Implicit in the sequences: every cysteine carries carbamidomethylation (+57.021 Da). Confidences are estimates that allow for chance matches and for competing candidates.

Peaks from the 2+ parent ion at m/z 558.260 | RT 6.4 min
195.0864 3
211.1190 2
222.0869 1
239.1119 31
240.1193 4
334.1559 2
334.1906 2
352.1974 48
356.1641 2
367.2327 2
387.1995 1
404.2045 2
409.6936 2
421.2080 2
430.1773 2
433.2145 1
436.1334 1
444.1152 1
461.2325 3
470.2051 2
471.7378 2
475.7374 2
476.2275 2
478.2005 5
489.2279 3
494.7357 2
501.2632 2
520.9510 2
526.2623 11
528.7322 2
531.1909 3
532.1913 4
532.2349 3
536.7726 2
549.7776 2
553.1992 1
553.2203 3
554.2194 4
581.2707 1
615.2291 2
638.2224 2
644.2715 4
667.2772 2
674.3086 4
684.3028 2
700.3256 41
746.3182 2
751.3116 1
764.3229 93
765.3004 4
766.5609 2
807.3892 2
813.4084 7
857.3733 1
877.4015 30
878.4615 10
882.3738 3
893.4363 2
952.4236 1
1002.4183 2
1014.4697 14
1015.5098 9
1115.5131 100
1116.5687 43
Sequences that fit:
1. THIPNGM[+15.9949]DSK (prob. 99%)
Modified residues: oxidation on M7 | Theoretical neutral mass: 1114.5077 Da | Backbone bonds with an ion: 6 of 9 | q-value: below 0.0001 | Organism: Saccharomyces cerevisiae
Fragment assignments: y5+ = 553.2203, y6+ = 667.2772, y7+ = 764.3229, y8+ = 877.4015, y9+ = 1014.4697, b2+ = 239.1119, b3+ = 352.1974, b8+ = 882.3738, y4-H2O+ = 478.2005, y5-CH4SO+ = 489.2279, y7-CH4SO+ = 700.3256, y7-H2O+ = 746.3182, y8-CH4SO+ = 813.4084, b3-H2O+ = 334.1906, a2+ = 211.1190, precursor-CH4SO++ = 526.2623, precursor+ = 1115.5131

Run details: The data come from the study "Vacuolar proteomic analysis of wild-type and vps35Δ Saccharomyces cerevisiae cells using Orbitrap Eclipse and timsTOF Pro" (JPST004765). The analysed material came from Saccharomyces cerevisiae. Conditions of this sample: strain: BY4741; material: isolated vacuoles; genotype: wild type; time: stationary phase. Proteins were subjected to digestion with trypsin.